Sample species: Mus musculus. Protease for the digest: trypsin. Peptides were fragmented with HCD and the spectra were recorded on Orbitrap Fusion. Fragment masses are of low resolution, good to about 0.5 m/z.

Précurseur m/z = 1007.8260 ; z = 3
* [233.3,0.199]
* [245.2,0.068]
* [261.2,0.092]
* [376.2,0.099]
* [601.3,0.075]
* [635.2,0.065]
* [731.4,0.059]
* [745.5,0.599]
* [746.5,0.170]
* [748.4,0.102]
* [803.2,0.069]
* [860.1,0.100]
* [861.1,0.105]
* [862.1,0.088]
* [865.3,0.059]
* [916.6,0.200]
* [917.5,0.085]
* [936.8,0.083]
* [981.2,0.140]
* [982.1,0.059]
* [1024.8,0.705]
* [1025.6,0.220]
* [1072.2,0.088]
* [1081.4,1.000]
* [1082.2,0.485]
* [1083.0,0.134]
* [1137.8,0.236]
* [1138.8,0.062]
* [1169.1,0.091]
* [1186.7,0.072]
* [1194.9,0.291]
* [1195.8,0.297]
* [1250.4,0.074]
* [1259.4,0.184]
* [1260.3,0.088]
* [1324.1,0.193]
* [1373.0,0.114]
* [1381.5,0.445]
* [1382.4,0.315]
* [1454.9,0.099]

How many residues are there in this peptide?
A total of 25 residues.

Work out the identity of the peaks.
y18²⁺ = 1081.4; y17²⁺ = 1024.8; y12²⁺ = 745.5; y23²⁺ = 1381.5; y20²⁺ = 1194.9; y19²⁺ = 1137.8; y15²⁺ = 916.6; a2 = 233.3; y22²⁺ = 1324.1; y21²⁺ = 1259.4; y16²⁺ = 981.2; b23²⁺ = 1373.0; b6 = 748.4; y14²⁺ = 860.1; b3 = 376.2; y24²⁺ = 1454.9; b2 = 261.2; y18-H2O²⁺ = 1072.2; y13²⁺ = 803.2; y5-H2O = 635.2; b6-NH3 = 731.4; y7 = 865.3

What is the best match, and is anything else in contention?
#1 IFDEENILSELNDPLREEIVNFNCR | 99%

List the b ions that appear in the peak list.
b2, b3, b6 and b23.

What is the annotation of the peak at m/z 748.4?
m/z: 748.4 | Ion: b6 | Description: the first 6 residues (IFDEEN), charge 1+

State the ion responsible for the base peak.
The peak at m/z 1081.4 comes from y18²⁺, that is, the last 18 residues (LSELNDPLREEIVNFNCR), charge 2+.

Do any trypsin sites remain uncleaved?
1 found, after R16.